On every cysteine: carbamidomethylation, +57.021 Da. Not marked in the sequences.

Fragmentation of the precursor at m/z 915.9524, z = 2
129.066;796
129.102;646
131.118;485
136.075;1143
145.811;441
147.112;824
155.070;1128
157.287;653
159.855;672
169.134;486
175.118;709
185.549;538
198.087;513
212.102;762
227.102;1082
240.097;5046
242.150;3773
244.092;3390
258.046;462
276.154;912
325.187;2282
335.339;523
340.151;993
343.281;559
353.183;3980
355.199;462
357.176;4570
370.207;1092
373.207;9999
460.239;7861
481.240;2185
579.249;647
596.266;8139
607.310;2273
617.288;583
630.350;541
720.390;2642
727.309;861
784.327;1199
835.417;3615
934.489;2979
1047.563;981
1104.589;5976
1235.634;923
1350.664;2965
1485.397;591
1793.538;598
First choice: (pyro)-EQLQDMGLVDLFSPEK - 75%; none of these - 25%
Fragment annotation: y1-H2O 129.10 | y1 147.11 | a2 212.10 | internal PE 227.10 | b2 240.10 | internal QL 242.15 | internal QD 244.09 | y2 276.15 | a3 325.19 | b3 353.18 | y3-H2O 355.20 | internal LQD 357.18 | internal QLQ 370.21 | y3 373.21 | y4 460.24 | b4 481.24 | b5 596.27 | y5 607.31 | y6 720.39 | b6 727.31 | b7 784.33 | y7 835.42 | y8 934.49 | y9 1047.56 | y10 1104.59 | y11 1235.63 | y12 1350.66

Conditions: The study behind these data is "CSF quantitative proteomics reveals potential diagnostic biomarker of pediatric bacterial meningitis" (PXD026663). The sample material stems from Homo sapiens. Sample conditions: material: cerebrospinal fluid. Proteins were subjected to digestion with trypsin. For these measurements the instrument was Q Exactive. These are deconvoluted peaks, so an ion of higher charge, the precursor included, can appear at its 1+ m/z.